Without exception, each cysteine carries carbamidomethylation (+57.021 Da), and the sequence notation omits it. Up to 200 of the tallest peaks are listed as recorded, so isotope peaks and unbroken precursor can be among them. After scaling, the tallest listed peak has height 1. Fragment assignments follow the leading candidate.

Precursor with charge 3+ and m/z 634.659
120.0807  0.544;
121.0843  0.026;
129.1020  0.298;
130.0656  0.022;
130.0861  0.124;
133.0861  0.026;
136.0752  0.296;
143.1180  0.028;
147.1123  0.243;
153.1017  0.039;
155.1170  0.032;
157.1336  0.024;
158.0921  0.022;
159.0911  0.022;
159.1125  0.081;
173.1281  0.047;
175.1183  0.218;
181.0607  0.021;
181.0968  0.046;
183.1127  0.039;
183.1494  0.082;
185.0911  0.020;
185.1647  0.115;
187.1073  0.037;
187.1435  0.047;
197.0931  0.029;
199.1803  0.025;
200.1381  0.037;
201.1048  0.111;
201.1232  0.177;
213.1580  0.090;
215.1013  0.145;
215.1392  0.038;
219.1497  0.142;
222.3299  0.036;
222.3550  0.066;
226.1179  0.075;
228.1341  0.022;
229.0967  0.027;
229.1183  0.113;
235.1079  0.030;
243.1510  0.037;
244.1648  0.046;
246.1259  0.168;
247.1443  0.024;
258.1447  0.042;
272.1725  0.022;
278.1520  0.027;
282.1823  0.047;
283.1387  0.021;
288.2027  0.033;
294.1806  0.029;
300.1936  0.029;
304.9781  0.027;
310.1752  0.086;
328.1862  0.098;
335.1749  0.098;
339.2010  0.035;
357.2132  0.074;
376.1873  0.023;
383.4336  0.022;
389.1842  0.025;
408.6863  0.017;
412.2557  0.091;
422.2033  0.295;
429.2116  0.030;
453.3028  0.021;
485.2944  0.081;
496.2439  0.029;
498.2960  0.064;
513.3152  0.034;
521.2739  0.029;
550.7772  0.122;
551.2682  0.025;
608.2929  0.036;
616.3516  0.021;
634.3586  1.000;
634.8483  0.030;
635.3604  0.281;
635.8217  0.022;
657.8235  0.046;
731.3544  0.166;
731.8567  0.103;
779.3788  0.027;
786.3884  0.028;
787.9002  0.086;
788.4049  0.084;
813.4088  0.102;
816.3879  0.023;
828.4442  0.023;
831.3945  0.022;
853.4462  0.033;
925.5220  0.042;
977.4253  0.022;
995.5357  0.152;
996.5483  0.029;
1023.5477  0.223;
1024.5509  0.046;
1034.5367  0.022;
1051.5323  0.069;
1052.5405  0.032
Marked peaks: 175.1183 -> y(1) +R, 485.2944 -> y(4) +PGR, 243.1510 -> y(4) 2+, 429.2116 -> y(7) 2+ +NEE, 550.7772 -> y(9) 2+ +KD, 608.2929 -> y(10) 2+ +D, 657.8235 -> y(11) 2+ +V, 731.3544 -> y(12) 2+ +F, 787.9002 -> y(13) 2+ +I, 215.1013 -> b(2) +(+42.01)-AT, 328.1862 -> b(3) +L, 786.3884 -> b(14) 2+, 158.0921 -> y(1)-NH3, 779.3788 -> y(13)-NH3 2+, 197.0931 -> b(2)-H2O, 310.1752 -> b(3)-H2O, 187.1073 -> a(2), 300.1936 -> a(3), 120.0807 -> imm F, 121.0843 -> imm F M+1, 731.8567 -> y(12) 2+ M+1, 788.4049 -> y(13) 2+ M+1
Call: (+42.01)-ATLIFVDKDNEEPGRR
Chance of being right: 0.99
Formula: C82H132N24O28 | Intensity explained: 25% | Source protein: Securin (Pttg1, Q9CQJ7) | Species: Mus musculus | Observed mass: 1900.955 Da

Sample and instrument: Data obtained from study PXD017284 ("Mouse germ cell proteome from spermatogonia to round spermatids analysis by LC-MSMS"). Organism of origin: Mus musculus. Experimental condition: material: male germ cells; fraction: fraction 2. Peptides were generated by digestion with trypsin. Fragmentation was carried out by HCD, with Q Exactive HF as the instrument.